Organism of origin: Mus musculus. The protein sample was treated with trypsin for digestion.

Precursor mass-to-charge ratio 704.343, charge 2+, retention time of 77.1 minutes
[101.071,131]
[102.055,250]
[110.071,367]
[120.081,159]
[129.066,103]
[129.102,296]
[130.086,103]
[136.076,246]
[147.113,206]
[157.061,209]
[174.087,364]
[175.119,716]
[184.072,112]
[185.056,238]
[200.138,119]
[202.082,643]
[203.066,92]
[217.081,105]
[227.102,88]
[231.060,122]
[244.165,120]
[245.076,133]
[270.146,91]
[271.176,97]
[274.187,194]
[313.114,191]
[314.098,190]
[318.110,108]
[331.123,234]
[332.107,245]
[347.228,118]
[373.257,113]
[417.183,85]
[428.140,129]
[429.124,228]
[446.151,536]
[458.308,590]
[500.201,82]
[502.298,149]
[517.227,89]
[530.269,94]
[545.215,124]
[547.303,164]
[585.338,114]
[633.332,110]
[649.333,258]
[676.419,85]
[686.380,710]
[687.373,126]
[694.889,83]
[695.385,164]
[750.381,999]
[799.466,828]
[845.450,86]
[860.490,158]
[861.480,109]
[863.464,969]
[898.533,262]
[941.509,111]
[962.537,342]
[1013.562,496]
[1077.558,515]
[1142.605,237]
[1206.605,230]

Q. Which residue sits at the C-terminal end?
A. Arginine, written R.

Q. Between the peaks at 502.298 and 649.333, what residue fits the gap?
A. Subtraction gives 147.035, which matches the residue mass of methionine (M) with oxidation (147.035).

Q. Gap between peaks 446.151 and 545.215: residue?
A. The separation is 99.064, consistent with valine (V) at residue mass 99.068.

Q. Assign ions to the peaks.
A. 175.119 -> y1, 274.187 -> y2, 373.257 -> y3, 502.298 -> y4, 649.333 -> y5, 750.381 -> y6, 863.464 -> y7, 962.537 -> y8, 1077.558 -> y9, 1206.605 -> y10, 202.082 -> b2, 331.123 -> b3, 446.151 -> b4, 545.215 -> b5, 585.338 -> y5-64, 686.380 -> y6-64, 799.466 -> y7-64, 845.450 -> y7-18, 898.533 -> y8-64, 1013.562 -> y9-64, 1142.605 -> y10-64, 184.072 -> b2-18, 185.056 -> b2-17, 313.114 -> b3-18, 314.098 -> b3-17, 428.140 -> b4-18, 429.124 -> b4-17, 174.087 -> a2, 517.227 -> a5, 217.081 -> internal-SE, 245.076 -> internal-ED, 332.107 -> internal-SED, 102.055 -> immonium E

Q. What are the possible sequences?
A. NSEDVLTM[Oxidation]EVVR (prob. 99%)

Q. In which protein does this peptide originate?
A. Solute carrier family 22 (organic cation transporter), member 26 (Slc22a26, Q91WJ2), residues 310 to 321.

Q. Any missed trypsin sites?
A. Zero.

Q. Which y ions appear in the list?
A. y1, y2, y3, y4, y5, y6, y7, y8, y9 and y10.